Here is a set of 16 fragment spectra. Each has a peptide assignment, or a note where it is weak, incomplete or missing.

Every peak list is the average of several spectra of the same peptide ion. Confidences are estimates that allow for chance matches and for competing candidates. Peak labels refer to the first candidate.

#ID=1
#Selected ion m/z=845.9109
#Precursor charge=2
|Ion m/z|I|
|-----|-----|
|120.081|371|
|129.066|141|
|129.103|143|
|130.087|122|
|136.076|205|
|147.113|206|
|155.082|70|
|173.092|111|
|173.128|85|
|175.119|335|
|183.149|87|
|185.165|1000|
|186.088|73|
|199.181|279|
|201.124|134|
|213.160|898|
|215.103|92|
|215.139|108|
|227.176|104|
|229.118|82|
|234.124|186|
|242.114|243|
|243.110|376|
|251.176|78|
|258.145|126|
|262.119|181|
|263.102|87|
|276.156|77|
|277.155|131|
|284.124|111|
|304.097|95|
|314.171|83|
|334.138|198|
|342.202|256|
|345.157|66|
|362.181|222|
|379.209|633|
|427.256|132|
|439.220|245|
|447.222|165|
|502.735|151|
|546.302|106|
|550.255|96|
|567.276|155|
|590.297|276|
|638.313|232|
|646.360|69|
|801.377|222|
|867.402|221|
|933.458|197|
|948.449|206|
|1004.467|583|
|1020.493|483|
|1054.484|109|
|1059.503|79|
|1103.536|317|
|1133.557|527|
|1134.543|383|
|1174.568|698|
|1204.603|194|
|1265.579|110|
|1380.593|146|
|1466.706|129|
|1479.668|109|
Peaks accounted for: 120.08 (imm. F), 129.10 (y1-18), 130.09 (y1-17), 136.08 (imm. Y), 147.11 (y1), 185.17 (a2), 213.16 (b2), 258.15 (y2-18), 276.16 (y2), 304.10 (internal-DMG), 314.17 (internal-VVD), 427.26 (b4), 439.22 (y3), 550.26 (y4-17), 567.28 (y4), 638.31 (y5), 801.38 (y6), 948.45 (y7)
First choice: LVVDMGQFYAQYEK (99%)
Monoisotopic mass: 1689.8072 Da

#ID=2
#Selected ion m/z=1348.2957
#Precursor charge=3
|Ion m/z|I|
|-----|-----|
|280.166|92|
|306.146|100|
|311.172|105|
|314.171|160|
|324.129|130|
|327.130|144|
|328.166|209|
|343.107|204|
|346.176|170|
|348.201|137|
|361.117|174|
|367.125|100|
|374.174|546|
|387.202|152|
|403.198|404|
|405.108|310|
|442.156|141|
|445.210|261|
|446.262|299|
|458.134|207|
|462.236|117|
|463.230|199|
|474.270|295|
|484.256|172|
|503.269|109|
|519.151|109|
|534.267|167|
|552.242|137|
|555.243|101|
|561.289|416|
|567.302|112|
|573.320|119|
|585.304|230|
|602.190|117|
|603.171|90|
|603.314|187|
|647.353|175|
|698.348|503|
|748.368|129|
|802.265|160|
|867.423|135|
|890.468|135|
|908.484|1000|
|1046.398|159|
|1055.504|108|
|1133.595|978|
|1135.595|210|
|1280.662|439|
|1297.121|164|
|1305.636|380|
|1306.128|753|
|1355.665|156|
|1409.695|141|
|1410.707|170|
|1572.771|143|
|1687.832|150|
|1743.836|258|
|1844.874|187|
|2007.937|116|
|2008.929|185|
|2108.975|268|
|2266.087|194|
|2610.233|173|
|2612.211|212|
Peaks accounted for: 306.15 (internal-TFG), 314.17 (internal-IEA), 324.13 (internal-HDA), 343.11 (internal-EAC[Carbamidomethyl]-18), 346.18 (a3), 348.20 (internal-PLH), 361.12 (internal-EAC[Carbamidomethyl]), 374.17 (b3), 403.20 (internal-PTFG), 405.11 (internal-C[Carbamidomethyl]DE), 445.21 (b4), 446.26 (y4), 463.23 (internal-PLHD), 534.27 (internal-PLHDA), 561.29 (y5), 567.30 (y10(2+)), 573.32 (internal-PQPLH), 603.31 (internal-PTFGVT), 647.35 (internal-PLHDAL), 698.35 (y6), 890.47 (y8-18), 908.48 (y8), 1133.60 (y10), 1280.66 (y11), 1297.12 (y23-17(2+)), 1305.64 (y23(2+)), 1306.13 (y23(2+) iso1), 1409.70 (y12), 1410.71 (y12 iso1), 1572.77 (y13), 1743.84 (y15), 1844.87 (y16), 2007.94 (y17), 2008.93 (y17 iso1), 2108.98 (y18), 2610.23 (y23)
First choice: MIEAC[Carbamidomethyl]DEN[Deamidated]TIGVVPTFGVTYTGNYEFPQPLHDALDK (65%); else MIEAC[Carbamidomethyl]DENTIGVVPTFGVTYTGN[Deamidated]YEFPQPLHDALDK (25%)
The site of the modification is ambiguous.

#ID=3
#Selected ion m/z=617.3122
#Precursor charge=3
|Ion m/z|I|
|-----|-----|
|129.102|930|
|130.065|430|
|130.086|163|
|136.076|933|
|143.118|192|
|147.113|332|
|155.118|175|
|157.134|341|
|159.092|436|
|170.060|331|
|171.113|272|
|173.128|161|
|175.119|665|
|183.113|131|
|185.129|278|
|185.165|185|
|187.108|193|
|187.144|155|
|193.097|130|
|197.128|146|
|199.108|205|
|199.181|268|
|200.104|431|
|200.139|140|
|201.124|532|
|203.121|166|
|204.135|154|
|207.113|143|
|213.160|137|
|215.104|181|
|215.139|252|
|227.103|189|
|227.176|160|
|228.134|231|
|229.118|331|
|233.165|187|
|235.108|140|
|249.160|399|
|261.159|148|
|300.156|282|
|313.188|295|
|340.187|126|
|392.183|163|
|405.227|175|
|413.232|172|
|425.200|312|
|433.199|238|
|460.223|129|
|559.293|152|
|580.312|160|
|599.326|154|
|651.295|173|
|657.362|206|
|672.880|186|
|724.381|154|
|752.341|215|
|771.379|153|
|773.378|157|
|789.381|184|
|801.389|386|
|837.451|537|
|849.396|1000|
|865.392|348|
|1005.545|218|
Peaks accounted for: 175.12 (y1), 203.12 (y3(2+)), 405.23 (y3), 425.20 (y7(2+)), 460.22 (b4), 559.29 (b5), 651.30 (y5), 752.34 (y6), 771.38 (b7-18), 789.38 (b7), 849.40 (y7)
First choice: M[Oxidation]AQLVTELVPTMDMVR (99%)
Monoisotopic mass: 1848.9148 Da

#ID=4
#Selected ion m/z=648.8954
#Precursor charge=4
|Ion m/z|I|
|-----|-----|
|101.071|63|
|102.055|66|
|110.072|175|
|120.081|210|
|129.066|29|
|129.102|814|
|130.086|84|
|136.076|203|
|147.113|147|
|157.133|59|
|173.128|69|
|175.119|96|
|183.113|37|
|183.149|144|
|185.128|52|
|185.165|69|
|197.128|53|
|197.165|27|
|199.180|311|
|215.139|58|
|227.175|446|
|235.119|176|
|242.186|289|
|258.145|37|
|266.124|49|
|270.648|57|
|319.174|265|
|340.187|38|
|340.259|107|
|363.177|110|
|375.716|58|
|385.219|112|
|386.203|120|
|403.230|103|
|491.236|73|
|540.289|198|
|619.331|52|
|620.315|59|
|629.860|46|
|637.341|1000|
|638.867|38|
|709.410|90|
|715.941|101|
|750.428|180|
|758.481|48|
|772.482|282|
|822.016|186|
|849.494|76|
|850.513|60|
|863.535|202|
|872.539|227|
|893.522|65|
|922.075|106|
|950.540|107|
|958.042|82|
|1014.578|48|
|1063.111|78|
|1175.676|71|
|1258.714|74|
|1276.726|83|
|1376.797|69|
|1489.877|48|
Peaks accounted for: 101.07 (imm. Q), 102.06 (imm. E), 110.07 (imm. H), 129.10 (y1-18), 130.09 (y1-17), 147.11 (y1), 157.13 (internal-AL-28), 185.13 (internal-AL), 199.18 (a2), 227.18 (b2), 235.12 (internal-PH), 242.19 (internal-LK), 258.15 (y2-17), 266.12 (internal-HQ), 270.65 (y4(2+)), 319.17 (y5(2+)), 340.19 (internal-PLE), 340.26 (b3), 363.18 (internal-PHQ), 375.72 (y6(2+)), 385.22 (y3-18), 386.20 (y3-17), 403.23 (y3), 491.24 (internal-PHQQ), 540.29 (y4), 620.32 (y5-17), 637.34 (y5), 715.94 (b13(2+)), 750.43 (y6), 772.48 (b14(2+)), 822.02 (b15(2+)), 849.49 (y7), 863.54 (b16-18(2+)), 872.54 (b16(2+)), 893.52 (y16(2+)), 922.08 (b17(2+)), 950.54 (y8), 958.04 (y17(2+)), 1014.58 (y18(2+)), 1063.11 (y19(2+))
First choice: LLLKPLEGIERPALVTVLPHQQK (99%)
Monoisotopic mass: 2591.5527 Da

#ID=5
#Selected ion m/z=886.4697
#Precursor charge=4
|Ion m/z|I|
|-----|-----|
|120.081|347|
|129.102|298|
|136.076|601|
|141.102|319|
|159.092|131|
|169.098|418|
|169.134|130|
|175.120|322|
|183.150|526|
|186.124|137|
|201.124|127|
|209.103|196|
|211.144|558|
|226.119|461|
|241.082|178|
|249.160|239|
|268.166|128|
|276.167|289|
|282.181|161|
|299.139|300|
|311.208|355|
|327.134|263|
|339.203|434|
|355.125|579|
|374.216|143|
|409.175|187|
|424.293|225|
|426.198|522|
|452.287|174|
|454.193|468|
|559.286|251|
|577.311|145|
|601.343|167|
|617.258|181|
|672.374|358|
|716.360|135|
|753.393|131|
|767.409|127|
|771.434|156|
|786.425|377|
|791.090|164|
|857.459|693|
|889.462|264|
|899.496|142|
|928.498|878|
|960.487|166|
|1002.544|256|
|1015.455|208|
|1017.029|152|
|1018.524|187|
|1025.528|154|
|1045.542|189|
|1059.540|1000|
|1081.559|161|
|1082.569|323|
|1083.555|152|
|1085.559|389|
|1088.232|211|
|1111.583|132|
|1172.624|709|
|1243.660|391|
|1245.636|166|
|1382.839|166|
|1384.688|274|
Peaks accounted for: 175.12 (y1), 183.15 (a2), 211.14 (b2), 226.12 (internal-PAG), 282.18 (b3), 311.21 (a4), 339.20 (b4), 374.22 (y4), 424.29 (a5), 452.29 (b5), 601.34 (y6), 672.37 (y7), 767.41 (b21(3+)), 786.43 (y8), 791.09 (b22(3+)), 857.46 (y9), 928.50 (y10), 1059.54 (y11), 1111.58 (y32(3+)), 1172.62 (y12), 1243.66 (y13)
First choice: LPAGLSSQILLQRPDIMEAEHALMAANANIGAAR (90%)
Monoisotopic mass: 3541.8497 Da

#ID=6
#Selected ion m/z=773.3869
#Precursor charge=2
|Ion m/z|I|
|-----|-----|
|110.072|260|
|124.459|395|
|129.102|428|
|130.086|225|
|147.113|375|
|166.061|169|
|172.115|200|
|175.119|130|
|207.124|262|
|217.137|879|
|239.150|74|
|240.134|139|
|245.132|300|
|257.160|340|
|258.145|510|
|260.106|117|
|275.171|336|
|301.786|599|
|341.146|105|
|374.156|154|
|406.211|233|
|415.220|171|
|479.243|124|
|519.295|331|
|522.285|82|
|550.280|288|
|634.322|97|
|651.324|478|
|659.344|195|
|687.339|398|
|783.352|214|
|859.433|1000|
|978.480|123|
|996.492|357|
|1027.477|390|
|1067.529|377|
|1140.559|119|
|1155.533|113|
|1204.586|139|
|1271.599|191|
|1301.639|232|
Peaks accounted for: 110.07 (imm. H), 129.10 (y1-18), 130.09 (y1-17), 147.11 (y1), 217.14 (a2), 245.13 (b2), 257.16 (y2-18), 258.15 (y2-17), 260.11 (internal-MQ), 275.17 (y2), 341.15 (internal-PQD), 406.21 (y3), 479.24 (b4), 519.30 (y4), 522.29 (a5), 550.28 (b5), 634.32 (y5), 651.32 (y11(2+)), 659.34 (a6), 687.34 (b6), 859.43 (y7), 978.48 (y8-18), 996.49 (y8), 1027.48 (b9), 1067.53 (y9), 1140.56 (b10), 1204.59 (y10), 1271.60 (b11), 1301.64 (y11)
First choice: MLPHAHPQDLMQK (99%)
Monoisotopic mass: 1544.7592 Da

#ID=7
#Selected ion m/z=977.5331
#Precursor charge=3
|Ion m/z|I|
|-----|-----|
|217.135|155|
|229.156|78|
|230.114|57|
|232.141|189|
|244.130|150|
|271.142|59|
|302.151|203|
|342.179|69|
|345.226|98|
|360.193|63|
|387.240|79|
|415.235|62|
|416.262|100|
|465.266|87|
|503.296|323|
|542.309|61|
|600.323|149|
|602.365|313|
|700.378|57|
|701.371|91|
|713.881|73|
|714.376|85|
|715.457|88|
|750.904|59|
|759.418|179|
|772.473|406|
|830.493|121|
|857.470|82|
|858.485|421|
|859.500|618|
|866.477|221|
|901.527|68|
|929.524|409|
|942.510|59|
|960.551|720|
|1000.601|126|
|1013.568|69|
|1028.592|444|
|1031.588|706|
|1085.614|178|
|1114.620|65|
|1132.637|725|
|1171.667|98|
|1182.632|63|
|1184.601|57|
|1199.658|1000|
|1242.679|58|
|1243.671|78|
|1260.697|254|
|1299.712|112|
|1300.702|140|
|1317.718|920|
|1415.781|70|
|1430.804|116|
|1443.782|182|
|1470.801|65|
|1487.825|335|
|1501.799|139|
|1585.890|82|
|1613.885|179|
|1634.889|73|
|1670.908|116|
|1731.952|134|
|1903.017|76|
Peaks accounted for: 230.11 (internal-QT), 232.14 (y2), 271.14 (internal-VGN), 302.15 (internal-PFG), 342.18 (internal-AVGN), 345.23 (y3), 415.24 (internal-PFGL), 416.26 (y4), 465.27 (b9(2+)), 503.30 (y5), 600.32 (internal-PFGLGQ), 602.37 (y6), 713.88 (b14-17(2+)), 714.38 (b14-17(2+) iso1), 750.90 (b15(2+)), 759.42 (b7), 772.47 (y8), 830.49 (a8), 857.47 (y18-18(2+)), 858.49 (b8), 859.50 (y9), 866.48 (y18(2+)), 901.53 (a9), 929.52 (b9), 960.55 (y10), 1000.60 (a10), 1028.59 (b10), 1031.59 (y11), 1085.61 (b11), 1114.62 (y12-18), 1132.64 (y12), 1171.67 (a12), 1182.63 (b12-17), 1199.66 (b12), 1242.68 (y13-18), 1243.67 (y13-17), 1260.70 (y13), 1299.71 (y14-18), 1300.70 (y14-17), 1317.72 (y14), 1415.78 (a14), 1430.80 (y15), 1443.78 (b14), 1470.80 (y16-17), 1487.83 (y16), 1585.89 (a16), 1613.89 (b16), 1634.89 (y17), 1670.91 (b17), 1731.95 (y18), 1903.02 (y20)
First choice: LRVGDFAVAVGNPFGLGQTATSGIVSALGR (99%)
Monoisotopic mass: 2929.5774 Da

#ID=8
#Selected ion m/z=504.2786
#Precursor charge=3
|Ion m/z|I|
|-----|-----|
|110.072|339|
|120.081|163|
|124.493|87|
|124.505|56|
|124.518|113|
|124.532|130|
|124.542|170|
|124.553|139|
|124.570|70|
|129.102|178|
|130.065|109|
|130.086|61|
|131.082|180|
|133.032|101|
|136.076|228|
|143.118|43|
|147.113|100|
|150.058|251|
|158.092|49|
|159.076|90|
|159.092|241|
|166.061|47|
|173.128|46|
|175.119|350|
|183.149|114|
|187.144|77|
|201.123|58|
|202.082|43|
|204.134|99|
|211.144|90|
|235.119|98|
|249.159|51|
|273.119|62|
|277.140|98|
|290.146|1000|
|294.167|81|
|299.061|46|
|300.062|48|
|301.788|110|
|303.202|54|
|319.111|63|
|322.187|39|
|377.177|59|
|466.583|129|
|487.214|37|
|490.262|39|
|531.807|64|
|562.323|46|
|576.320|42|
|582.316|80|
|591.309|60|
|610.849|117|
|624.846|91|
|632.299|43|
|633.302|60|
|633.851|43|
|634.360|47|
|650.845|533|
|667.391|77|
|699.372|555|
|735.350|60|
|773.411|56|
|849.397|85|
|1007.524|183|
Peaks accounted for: 110.07 (imm. H), 150.06 (y1), 159.09 (imm. W), 183.15 (a2), 211.14 (b2), 466.58 (y11(3+)), 582.32 (y9(2+)), 650.85 (y10(2+)), 699.37 (y11(2+)), 773.41 (y6), 1007.52 (y8)
First choice: LPHRPHLRPAWM (99%)
Monoisotopic mass: 1509.8139 Da

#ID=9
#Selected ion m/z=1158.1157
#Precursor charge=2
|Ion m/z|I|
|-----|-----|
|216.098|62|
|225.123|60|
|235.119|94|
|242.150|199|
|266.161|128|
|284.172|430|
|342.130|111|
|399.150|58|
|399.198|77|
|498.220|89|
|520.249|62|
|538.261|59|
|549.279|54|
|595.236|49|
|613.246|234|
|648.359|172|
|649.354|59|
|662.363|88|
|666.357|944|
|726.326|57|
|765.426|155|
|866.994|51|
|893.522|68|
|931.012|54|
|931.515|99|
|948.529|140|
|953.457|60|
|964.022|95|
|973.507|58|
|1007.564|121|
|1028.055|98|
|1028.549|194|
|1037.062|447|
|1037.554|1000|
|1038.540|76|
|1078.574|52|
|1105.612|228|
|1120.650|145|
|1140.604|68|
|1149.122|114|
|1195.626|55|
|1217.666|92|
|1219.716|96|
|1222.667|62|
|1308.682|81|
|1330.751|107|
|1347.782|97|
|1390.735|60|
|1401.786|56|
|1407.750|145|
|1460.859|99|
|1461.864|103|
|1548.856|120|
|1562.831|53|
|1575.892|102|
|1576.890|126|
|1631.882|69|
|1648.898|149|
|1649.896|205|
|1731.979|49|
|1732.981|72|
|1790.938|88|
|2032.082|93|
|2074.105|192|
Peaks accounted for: 225.12 (b2-17), 242.15 (b2), 266.16 (y2-18), 284.17 (y2), 342.13 (internal-PDE), 399.15 (internal-PDEG), 399.20 (y3), 498.22 (internal-PDEGV), 520.25 (internal-PGLDH), 613.25 (internal-PDEGVD), 648.36 (y6-18), 649.35 (y6-17), 666.36 (y6), 765.43 (y7), 866.99 (y16(2+)), 893.52 (y8), 931.52 (y17(2+)), 1007.56 (y9), 1028.55 (y19-18(2+)), 1037.55 (y19(2+)), 1120.65 (y10), 1149.12 (parent-18(2+)), 1195.63 (b11), 1219.72 (y11), 1308.68 (b12), 1330.75 (y12-18), 1461.86 (y13), 1576.89 (y14), 1631.88 (b15-18), 1649.90 (b15), 1732.98 (y16), 2032.08 (b19), 2074.11 (y19)
First choice: LQPDEGVDIQ[Deamidated]VLNKVPGLDHK (98%)
Monoisotopic mass: 2314.2169 Da

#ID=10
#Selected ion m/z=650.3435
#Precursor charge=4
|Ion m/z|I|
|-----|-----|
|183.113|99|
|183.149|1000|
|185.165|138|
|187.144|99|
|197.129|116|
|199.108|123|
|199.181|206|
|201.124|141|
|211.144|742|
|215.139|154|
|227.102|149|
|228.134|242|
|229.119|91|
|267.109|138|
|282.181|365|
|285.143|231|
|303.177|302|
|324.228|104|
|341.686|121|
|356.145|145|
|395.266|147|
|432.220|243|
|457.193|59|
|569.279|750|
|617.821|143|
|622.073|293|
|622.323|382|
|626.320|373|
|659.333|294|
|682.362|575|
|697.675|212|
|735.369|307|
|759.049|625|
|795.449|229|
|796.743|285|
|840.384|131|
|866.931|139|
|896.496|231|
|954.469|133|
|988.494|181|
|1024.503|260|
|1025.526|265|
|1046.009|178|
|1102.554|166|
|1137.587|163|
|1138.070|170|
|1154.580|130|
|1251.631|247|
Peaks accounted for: 183.15 (a2), 187.14 (internal-TL-28), 197.13 (internal-TL-18), 199.11 (internal-PE-28), 201.12 (internal-LD-28), 211.14 (b2), 215.14 (internal-TL), 227.10 (internal-PE), 229.12 (internal-LD), 267.11 (internal-HE), 282.18 (internal-PLA), 285.14 (y4(2+)), 303.18 (y2), 324.23 (b3), 341.69 (y5(2+)), 356.15 (internal-PEE), 395.27 (b4), 432.22 (y3), 457.19 (internal-PEET), 569.28 (y4), 622.07 (y22(4+)), 622.32 (y22(4+) iso1), 626.32 (y10(2+)), 659.33 (y17(3+)), 682.36 (y5), 697.68 (y18(3+)), 735.37 (y19(3+)), 759.05 (y20(3+)), 795.45 (y6), 796.74 (y21(3+)), 866.93 (y15(2+)), 896.50 (y7), 988.49 (y17(2+)), 1046.01 (y18(2+)), 1102.55 (y19(2+)), 1138.07 (y20(2+)), 1154.58 (y9), 1251.63 (y10)
First choice: LPLALDSRPPSEAPEETLLHEQR (99%)
Monoisotopic mass: 2597.3449 Da

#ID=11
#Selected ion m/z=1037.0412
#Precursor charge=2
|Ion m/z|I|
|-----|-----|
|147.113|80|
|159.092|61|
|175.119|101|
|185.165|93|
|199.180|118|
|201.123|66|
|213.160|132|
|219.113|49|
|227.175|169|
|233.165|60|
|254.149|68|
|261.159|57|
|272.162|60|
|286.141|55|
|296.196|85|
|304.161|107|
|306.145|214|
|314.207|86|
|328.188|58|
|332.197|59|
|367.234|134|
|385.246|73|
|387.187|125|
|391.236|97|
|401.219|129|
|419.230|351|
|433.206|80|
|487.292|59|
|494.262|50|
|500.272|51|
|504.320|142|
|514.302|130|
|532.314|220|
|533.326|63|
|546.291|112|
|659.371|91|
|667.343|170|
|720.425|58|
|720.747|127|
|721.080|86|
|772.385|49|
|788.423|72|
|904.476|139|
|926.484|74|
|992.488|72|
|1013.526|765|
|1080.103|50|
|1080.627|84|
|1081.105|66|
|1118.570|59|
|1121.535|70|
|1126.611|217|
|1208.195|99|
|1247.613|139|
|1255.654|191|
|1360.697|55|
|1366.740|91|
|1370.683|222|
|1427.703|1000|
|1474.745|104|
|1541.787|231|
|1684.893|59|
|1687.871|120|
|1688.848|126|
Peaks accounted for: 147.11 (y1), 201.12 (b2), 387.19 (b4), 494.26 (y4), 500.27 (b5), 904.48 (y8), 1118.57 (y10), 1247.61 (y11), 1360.70 (y12), 1474.75 (y13)
First choice: LSGEIVNIEDVPDVVFAEK (90%)
Monoisotopic mass: 2072.0678 Da

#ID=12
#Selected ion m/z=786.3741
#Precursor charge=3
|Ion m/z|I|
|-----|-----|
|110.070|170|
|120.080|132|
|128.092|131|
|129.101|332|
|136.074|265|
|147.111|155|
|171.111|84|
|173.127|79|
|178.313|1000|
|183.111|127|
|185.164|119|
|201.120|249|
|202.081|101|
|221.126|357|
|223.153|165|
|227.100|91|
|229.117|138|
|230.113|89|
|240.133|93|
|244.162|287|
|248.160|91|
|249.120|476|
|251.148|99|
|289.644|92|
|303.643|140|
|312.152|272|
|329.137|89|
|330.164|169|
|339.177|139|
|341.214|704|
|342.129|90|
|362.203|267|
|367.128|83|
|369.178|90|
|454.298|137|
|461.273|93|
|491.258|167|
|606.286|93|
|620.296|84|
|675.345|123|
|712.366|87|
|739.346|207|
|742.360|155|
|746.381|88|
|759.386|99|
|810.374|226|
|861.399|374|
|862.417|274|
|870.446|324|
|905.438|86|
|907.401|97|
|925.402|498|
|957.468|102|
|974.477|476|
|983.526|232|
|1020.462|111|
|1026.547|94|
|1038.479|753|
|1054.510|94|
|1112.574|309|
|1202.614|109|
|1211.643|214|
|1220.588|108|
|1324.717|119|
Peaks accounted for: 129.10 (y1-18), 136.07 (imm. Y), 147.11 (y1), 173.13 (a2), 183.11 (b2-18), 201.12 (b2), 248.16 (y2), 312.15 (b3-18), 330.16 (b3), 491.26 (y4), 620.30 (y5-18), 675.35 (y6-64), 739.35 (y6), 742.36 (b7), 746.38 (y7-64), 810.37 (y7), 861.40 (y8-64), 862.42 (y8-64 iso1), 905.44 (b8), 907.40 (y8-18), 925.40 (y8), 974.48 (b9-18), 1020.46 (y9-18), 1038.48 (y9)
First choice: LSELGNQYSNNVLDATM[Oxidation]GWTK (99%)
Monoisotopic mass: 2356.1005 Da

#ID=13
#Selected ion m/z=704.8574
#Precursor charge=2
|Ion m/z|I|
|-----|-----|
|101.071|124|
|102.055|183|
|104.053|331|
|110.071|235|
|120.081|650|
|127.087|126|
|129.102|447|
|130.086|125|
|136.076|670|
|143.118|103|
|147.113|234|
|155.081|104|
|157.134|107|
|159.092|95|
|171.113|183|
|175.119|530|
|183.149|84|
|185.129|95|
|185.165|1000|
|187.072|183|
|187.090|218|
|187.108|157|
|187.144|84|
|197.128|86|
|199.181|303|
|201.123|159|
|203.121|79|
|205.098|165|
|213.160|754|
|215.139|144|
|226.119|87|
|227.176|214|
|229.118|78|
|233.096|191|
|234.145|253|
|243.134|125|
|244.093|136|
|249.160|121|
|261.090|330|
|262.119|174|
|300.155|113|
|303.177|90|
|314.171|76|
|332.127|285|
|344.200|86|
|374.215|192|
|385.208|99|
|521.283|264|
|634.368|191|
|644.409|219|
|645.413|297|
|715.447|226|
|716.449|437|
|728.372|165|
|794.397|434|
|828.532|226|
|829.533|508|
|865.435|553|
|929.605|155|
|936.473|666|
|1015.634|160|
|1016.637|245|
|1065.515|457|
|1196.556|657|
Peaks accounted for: 101.07 (imm. Q), 102.06 (imm. E), 104.05 (imm. M), 120.08 (imm. F), 175.12 (y1), 185.17 (a2), 213.16 (b2), 233.10 (internal-ME-28), 261.09 (internal-ME), 303.18 (y2), 332.13 (internal-MEA), 344.20 (b3), 374.22 (y3), 521.28 (y4), 634.37 (y5), 794.40 (y6), 865.44 (y7), 936.47 (y8), 1065.52 (y9), 1196.56 (y10)
First choice: LVMEAAC[Carbamidomethyl]LFAQR (99%)
Monoisotopic mass: 1407.7003 Da

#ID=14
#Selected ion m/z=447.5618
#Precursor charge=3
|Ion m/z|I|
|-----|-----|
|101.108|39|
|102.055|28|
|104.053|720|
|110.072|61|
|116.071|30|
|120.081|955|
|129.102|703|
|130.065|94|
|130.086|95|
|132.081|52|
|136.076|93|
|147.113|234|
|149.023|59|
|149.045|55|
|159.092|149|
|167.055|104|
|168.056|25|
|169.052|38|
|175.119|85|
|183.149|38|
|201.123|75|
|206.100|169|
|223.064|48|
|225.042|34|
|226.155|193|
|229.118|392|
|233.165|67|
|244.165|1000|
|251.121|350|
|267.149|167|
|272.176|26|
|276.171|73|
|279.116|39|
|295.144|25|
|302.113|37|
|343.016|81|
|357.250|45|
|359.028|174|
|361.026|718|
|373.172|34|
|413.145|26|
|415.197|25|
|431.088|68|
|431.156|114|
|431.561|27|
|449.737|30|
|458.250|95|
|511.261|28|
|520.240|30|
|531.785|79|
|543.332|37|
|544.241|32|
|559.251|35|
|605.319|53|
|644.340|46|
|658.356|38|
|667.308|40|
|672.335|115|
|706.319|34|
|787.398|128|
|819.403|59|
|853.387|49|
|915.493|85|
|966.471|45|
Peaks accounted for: 101.11 (imm. K), 102.06 (imm. E), 104.05 (imm. M), 120.08 (imm. F), 129.10 (y1-18), 130.09 (y1-17), 147.11 (y1), 159.09 (imm. W), 226.16 (y2-18), 244.17 (y2), 251.12 (a2), 267.15 (internal-FF-28), 276.17 (internal-FK), 279.12 (b2), 295.14 (internal-FF), 302.11 (internal-DW), 357.25 (y3), 373.17 (internal-KED), 413.15 (internal-EDW-18), 415.20 (internal-DWI), 431.16 (internal-EDW), 449.74 (y7-17(2+)), 458.25 (y7(2+)), 520.24 (internal-FKED), 531.79 (y8(2+)), 543.33 (y4), 544.24 (internal-EDWI), 559.25 (internal-KEDW), 605.32 (y9(2+)), 658.36 (y5), 787.40 (y6), 915.49 (y7)
First choice: MFFKEDWIPK (99%)
Monoisotopic mass: 1339.6635 Da

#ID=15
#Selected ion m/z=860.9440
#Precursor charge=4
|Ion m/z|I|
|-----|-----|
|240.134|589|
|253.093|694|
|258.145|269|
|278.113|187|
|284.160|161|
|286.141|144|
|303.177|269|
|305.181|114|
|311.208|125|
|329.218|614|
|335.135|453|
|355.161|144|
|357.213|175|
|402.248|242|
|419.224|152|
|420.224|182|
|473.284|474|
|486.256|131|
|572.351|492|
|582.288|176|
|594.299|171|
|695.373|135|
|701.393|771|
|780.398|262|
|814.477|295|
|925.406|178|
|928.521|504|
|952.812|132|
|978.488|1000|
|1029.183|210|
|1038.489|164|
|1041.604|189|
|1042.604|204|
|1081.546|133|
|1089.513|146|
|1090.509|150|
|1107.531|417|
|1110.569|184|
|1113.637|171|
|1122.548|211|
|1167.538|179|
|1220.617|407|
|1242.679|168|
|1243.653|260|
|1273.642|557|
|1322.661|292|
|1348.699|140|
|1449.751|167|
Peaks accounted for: 240.13 (b3-18), 258.15 (b3), 286.14 (internal-GVE), 305.18 (y3), 329.22 (a4), 335.14 (internal-YNG), 357.21 (b4), 419.22 (y4), 486.26 (b5), 582.29 (y5), 695.37 (y6), 952.81 (y27(3+)), 978.49 (y9), 1089.51 (y10-18), 1090.51 (y10-17), 1107.53 (y10), 1110.57 (y20(2+)), 1220.62 (y11), 1348.70 (y12), 1449.75 (y13)
First choice: LSGVEVSGNLAGHSAEIEQLTKIEPGELYNGTK (90%)
Monoisotopic mass: 3439.7471 Da

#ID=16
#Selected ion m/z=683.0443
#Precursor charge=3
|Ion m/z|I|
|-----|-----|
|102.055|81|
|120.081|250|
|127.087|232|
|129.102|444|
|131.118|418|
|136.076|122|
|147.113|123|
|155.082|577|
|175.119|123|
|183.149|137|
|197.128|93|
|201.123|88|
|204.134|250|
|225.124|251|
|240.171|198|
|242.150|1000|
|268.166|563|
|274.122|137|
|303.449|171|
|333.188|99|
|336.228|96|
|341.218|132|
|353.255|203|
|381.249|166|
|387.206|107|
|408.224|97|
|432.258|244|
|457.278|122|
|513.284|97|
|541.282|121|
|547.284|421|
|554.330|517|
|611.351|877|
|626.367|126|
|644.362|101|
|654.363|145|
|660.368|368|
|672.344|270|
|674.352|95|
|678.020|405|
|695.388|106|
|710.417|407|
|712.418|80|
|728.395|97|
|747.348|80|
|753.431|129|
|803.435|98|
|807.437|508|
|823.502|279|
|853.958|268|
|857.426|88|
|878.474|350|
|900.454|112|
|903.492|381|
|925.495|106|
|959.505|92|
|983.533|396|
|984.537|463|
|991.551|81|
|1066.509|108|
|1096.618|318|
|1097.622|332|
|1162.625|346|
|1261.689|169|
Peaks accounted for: 102.06 (imm. E), 120.08 (imm. F), 175.12 (y1), 225.12 (b2-17), 242.15 (b2), 333.19 (y3), 341.22 (b3), 432.26 (y4), 547.28 (y5), 660.37 (y6), 803.44 (y15(2+)), 807.44 (y7), 853.96 (y16(2+)), 878.47 (y8), 903.49 (y17(2+)), 925.50 (b9-17), 991.55 (y9), 1162.63 (y11), 1261.69 (y12)
First choice: LQVTSEKVGNLAFLDVTGR (99%)
Monoisotopic mass: 2046.1110 Da

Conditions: The sample was taken from Escherichia coli. Fragmentation was carried out by HCD.